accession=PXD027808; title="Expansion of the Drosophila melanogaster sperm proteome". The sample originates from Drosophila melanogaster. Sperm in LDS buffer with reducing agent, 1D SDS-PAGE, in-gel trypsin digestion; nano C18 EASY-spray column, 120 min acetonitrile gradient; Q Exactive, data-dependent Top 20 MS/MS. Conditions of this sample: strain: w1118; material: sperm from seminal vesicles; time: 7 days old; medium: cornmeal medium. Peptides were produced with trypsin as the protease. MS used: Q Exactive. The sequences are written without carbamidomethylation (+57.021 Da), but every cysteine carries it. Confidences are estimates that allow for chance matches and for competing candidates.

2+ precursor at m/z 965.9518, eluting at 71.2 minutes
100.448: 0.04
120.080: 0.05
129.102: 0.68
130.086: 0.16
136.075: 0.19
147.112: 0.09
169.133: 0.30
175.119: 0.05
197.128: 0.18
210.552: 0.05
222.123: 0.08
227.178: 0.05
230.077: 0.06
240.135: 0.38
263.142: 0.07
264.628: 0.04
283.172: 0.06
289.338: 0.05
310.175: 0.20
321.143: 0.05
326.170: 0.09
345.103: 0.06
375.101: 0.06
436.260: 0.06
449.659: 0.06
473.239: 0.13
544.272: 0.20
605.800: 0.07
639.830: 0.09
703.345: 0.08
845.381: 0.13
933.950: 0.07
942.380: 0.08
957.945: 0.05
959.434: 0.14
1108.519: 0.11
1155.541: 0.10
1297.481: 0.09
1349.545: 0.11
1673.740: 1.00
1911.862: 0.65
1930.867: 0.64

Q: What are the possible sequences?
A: {"EKPVEELM[+15.9949]NWDAYYK": "99%"}

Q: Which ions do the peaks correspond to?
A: y1-H2O+ at 129.102; y1-NH3+ at 130.086; Y immonium at 136.075; y1+ at 147.112; b2-H2O+ at 240.135; y2+ at 310.175; int PVE at 326.170; b4-H2O+ at 436.260; y3+ at 473.239; y4+ at 544.272; y6+ at 845.381; precursor-CH4SO++ at 933.950; y7+ at 959.434; y9-CH4SO+ at 1155.541; y13+ at 1673.740

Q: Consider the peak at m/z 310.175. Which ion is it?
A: m/z 310.175, ion y2+, the last 2 residues (YK), charge 1+.